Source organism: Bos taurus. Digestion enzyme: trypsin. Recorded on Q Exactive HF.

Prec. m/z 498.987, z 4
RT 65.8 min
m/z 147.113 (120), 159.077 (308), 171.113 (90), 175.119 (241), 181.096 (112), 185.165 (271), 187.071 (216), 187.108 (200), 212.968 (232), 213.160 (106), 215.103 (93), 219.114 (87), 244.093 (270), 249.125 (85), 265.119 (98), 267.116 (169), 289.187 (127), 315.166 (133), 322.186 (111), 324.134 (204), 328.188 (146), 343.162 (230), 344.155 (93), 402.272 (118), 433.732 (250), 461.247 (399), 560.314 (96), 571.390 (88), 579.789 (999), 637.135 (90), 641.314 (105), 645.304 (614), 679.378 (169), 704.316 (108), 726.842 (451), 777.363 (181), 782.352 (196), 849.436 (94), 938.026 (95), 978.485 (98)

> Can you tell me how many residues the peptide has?
A total of 16 residues.

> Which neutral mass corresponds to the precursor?
The neutral mass is 1991.919 Da, from (m/z − 1.00728) × 4.

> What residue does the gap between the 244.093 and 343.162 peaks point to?
The gap is 99.069, which matches valine (V), residue mass 99.068.

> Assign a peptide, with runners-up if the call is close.
  DAGVPTYMYEFQYRPR | 99%

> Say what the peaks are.
y1 at 175.119, y6++ at 433.732, y8++ at 579.789, y9++ at 645.304, y10++ at 726.842, y11++ at 777.363, b2 at 187.071, b3 at 244.093, b4 at 343.162, y6-NH3 at 849.436, y7-NH3 at 978.485, a2 at 159.077, a4 at 315.166, internal-TY at 265.119
Looks chimeric with: LVDVEEMNYLAAK (3+, m/z 498.92): y1 at 147.113, b2 at 213.160, y3 at 289.187, b3 at 328.188, y4 at 402.272, y6 at 679.378